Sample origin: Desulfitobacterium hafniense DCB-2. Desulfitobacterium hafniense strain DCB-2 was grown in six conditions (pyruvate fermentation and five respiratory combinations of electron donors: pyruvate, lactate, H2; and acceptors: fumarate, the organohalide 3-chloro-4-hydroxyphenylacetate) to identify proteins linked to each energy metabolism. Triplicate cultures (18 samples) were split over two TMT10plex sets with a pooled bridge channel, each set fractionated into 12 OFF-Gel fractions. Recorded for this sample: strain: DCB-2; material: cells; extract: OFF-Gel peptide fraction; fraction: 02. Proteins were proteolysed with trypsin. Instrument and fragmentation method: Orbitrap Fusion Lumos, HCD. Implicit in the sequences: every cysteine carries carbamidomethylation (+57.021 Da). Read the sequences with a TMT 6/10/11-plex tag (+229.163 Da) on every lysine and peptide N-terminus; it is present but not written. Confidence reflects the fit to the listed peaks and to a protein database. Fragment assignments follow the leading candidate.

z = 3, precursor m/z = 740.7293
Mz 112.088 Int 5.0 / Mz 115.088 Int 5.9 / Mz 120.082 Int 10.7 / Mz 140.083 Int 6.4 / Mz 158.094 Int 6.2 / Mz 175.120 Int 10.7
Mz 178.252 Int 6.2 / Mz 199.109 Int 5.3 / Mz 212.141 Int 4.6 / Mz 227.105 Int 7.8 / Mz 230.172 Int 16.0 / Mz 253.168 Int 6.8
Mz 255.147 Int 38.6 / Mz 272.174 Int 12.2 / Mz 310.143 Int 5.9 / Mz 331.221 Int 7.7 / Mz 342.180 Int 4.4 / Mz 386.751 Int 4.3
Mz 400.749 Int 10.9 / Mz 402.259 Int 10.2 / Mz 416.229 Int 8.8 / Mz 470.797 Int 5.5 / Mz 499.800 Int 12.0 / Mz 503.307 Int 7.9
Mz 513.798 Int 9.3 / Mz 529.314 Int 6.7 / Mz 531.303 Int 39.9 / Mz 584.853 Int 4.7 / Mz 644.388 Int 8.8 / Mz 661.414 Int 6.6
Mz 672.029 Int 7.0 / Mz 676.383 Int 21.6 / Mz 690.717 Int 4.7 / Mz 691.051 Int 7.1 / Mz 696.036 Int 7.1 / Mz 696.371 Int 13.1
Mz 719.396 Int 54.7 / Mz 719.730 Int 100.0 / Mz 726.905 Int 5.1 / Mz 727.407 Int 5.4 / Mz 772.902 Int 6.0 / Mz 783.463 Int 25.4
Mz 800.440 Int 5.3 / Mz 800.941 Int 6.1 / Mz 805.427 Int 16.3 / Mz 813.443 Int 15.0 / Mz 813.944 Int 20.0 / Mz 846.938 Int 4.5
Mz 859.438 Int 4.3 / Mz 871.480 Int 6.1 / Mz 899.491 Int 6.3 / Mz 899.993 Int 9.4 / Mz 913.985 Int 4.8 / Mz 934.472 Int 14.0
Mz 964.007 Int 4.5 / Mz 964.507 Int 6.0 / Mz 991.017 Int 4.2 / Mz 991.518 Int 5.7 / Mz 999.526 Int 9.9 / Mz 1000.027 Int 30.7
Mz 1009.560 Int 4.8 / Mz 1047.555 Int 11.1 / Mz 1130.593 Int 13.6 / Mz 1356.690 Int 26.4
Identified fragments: 175.120 y1 +R, 272.174 y2 +P, 416.229 y4 +GS, 529.314 y5 +L, 676.383 y6 +F, 805.427 y7 +E, 934.472 y8 +E, 1047.555 y9 +L, 331.221 b1 +T, 402.259 b2 +A, 531.303 b3 +E, 644.388 b4 +L, 400.749 b5^2+ +R, 513.798 b7^2+ +PE, 772.902 b11^2+, 158.094 y1-NH3, 255.147 y2-NH3, 342.180 y3-NH3, 1130.593 y10-CH4SO, 1356.690 y12-CH4SO, 783.463 b5-NH3, 1009.560 b7-NH3, 503.307 a3, 719.396 prec-CH4SO^3+, 112.088 imm(R-NH3), 120.082 imm(F), 230.172 intact tag, 719.730 prec-CH4SO^3+ isotope
Best hit: TAELRPEM[+15.9949]LEEFLGSPR, near certain, 99%
Elemental formula: C94[13C]4H159N24[15N]O31S | Calculated mass: 2219.1459 Da | Explained intensity: 65% | Bonds covered: 14 of 16 | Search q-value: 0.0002 | Source protein: Lon protease (lon, B8FVH1) | Location: 564-580 | Species: Desulfitobacterium hafniense | Measured neutral mass: 2219.166 Da